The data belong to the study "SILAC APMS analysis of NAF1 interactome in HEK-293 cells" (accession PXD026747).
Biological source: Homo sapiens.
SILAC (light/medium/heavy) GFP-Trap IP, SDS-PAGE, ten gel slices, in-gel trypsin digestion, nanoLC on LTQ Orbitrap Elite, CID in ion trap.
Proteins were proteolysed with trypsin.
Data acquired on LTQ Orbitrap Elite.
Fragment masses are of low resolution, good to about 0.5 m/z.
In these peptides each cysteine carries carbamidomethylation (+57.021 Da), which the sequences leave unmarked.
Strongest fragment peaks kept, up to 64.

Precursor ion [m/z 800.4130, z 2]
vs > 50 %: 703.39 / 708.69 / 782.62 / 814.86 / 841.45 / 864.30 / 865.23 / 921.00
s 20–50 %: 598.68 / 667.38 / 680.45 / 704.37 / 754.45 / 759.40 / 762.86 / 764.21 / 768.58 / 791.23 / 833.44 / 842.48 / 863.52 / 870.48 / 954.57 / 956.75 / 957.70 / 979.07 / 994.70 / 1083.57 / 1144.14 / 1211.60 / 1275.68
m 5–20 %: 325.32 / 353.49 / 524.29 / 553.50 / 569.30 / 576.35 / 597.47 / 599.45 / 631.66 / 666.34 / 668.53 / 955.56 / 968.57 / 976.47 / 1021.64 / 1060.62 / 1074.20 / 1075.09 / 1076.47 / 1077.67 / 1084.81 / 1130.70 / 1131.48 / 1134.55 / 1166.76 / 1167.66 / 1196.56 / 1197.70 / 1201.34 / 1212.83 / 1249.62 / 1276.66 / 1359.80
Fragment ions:
* 841.45 = y8
* 791.23 = precursor-H2O++
* 954.57 = y9
* 754.45 = y7
* 759.40 = b7
* 1083.57 = y10
* 842.48 = y8 iso1
* 1211.60 = y11
* 667.38 = y6
* 1275.68 = b12
* 325.32 = y3
* 955.56 = y9 iso1
* 1276.66 = b12 iso1
* 1134.55 = a11
Proposed peptide: GALFQEISSNDISSK(+4)
Probability correct: 0.99
Modified residues: a SILAC label on K15 | Chemical formula: C68H106[2H]4N18O26 | Theoretical neutral mass: 1598.8090 Da | Matched intensity: 23% | Protein: DNA repair endonuclease XPF (ERCC4, Q92889) | Position in protein: 773-787 | Organism: Homo sapiens | Neutral mass: 1598.811 Da